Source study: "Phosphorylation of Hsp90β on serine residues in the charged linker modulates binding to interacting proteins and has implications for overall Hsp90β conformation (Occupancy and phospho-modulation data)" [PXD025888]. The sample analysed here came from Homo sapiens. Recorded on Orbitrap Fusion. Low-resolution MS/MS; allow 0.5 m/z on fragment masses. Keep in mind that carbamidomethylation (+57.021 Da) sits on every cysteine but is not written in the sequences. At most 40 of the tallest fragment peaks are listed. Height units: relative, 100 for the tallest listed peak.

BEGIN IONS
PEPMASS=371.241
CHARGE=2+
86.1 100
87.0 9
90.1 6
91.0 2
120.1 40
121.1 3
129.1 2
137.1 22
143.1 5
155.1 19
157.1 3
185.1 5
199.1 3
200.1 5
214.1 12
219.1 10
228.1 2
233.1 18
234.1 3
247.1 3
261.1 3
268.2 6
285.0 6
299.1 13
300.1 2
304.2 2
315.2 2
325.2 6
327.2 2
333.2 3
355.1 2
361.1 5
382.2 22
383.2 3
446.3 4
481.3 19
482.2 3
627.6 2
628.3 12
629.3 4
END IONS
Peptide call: IFVGGIK[Label:13C(6)15N(2)]
Estimated confidence: 0.70
Next best: LFVGGIK[Label:13C(6)15N(2)] (0.25)
Annotation (top candidate):
y1: 155.1
y2: 268.2
y3: 325.2
y4: 382.2
y5: 481.3
y6: 628.3
b2: 261.1
y1-H2O: 137.1
a2: 233.1
a5: 446.3
imm F: 120.1
y4 isotope: 383.2
y5 isotope: 482.2
y6 isotope: 629.3